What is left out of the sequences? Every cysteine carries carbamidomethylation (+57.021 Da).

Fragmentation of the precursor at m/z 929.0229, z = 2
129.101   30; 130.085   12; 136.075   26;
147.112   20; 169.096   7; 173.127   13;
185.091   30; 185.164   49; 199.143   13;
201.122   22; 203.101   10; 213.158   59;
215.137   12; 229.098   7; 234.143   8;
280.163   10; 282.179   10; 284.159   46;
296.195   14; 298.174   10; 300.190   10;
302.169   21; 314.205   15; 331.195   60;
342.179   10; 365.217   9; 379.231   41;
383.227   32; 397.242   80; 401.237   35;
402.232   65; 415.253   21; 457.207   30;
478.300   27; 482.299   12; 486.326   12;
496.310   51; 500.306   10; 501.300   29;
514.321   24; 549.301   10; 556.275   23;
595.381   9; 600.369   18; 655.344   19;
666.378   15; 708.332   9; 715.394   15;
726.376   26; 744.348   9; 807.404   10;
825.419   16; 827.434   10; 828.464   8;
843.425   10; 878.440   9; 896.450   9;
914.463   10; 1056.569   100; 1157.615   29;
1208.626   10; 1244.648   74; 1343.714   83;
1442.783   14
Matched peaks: 147.112 (y1), 234.143 (y2), 331.195 (y3), 402.232 (y4), 501.300 (y5), 600.369 (y6), 715.394 (y7), 1056.569 (y10), 1157.615 (y11), 1244.648 (y12), 1343.714 (y13), 1442.783 (y14), 213.158 (b2), 314.205 (b3), 415.253 (b4), 514.321 (b5), 129.101 (y1-H2O), 130.085 (y1-NH3), 296.195 (b3-H2O), 397.242 (b4-H2O), 496.310 (b5-H2O), 595.381 (b6-H2O), 185.164 (a2), 486.326 (a5), 169.096 (int. AP), 173.127 (int. TV-CO), 185.091 (int. PS), 199.143 (int. VV), 201.122 (int. TV), 203.101 (int. TT), 215.137 (int. IT), 229.098 (int. PM), 282.179 (int. TVV-H2O), 284.159 (int. TTV-H2O), 300.190 (int. TVV), 302.169 (int. TTV), 401.237 (int. TTVV), 457.207 (int. PMID), 556.275 (int. PMIDV), 655.344 (int. PMIDVV)
ID: VITTVVSTPMIDVVAPSK
Match confidence: 0.99
Chemical formula: C83H145N19O26S | Calculated mass: 1856.0329 Da | Precursor mass error: -0.9 ppm | Matched intensity: 77% | Bonds covered: 14 of 17 | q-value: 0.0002 | Order not fixed by the main ion series: V1-I2, P9-I11

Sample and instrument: Peptides were produced with trypsin as the protease. For these measurements the instrument was Q Exactive Plus and fragmentation was done by HCD.